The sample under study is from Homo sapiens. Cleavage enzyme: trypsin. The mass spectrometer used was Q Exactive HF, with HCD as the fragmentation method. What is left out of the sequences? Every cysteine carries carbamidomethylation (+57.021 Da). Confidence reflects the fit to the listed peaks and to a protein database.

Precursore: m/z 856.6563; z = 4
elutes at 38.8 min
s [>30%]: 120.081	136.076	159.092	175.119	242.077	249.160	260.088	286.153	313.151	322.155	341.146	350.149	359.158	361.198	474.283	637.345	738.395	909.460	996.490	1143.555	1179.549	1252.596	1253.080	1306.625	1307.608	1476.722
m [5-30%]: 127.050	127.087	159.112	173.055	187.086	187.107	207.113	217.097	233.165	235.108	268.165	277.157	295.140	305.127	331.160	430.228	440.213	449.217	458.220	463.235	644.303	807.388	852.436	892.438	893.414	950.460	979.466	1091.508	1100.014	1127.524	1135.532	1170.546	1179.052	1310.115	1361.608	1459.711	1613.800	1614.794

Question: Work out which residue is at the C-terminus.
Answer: R = arginine.

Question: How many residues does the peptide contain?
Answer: The peptide is 30 residues long.

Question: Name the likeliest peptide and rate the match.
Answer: GDSVVWYLFSAGNEADVHGIYFSGNTYLWR (0.99)

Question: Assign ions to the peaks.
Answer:
- y_1, 175.12
- y_2, 361.20
- y_3, 474.28
- y_4, 637.35
- y_5, 738.40
- y_6, 852.44
- y_7, 909.46
- y_8, 996.49
- y_9, 1143.56
- y_10, 1306.63
- y_12, 1476.72
- y_13, 1613.80
- y_13^2, 807.39
- y_19^2, 1100.01
- y_20^2, 1135.53
- y_21^2, 1179.05
- y_22^2, 1252.60
- b_2, 173.06
- b_3, 260.09
- b_4, 359.16
- b_5, 458.22
- b_6, 644.30
- y_7-NH3, 892.44
- y_8-NH3, 979.47
- y_12-NH3, 1459.71
- y_19-NH3^2, 1091.51
- y_21-NH3^2, 1170.55
- b_3-H2O, 242.08
- b_4-H2O, 341.15
- b_5-H2O, 440.21
- a_4, 331.16
- a_5, 430.23
- int SV-CO, 159.11
- int SV, 187.11
- int FS-CO, 207.11
- int FS-H2O, 217.10
- int FS, 235.11
- int YL-CO, 249.16
- int YL, 277.16
- int VW, 286.15
- int WY-CO, 322.16
- int WY, 350.15
- int VWY, 449.22
- int WYL, 463.24
- F immonium, 120.08
- Y immonium, 136.08
- W immonium, 159.09
- y_21^2 M+1, 1179.55
- y_13 M+1, 1614.79

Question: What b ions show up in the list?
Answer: b2, b3, b4, b5 and b6.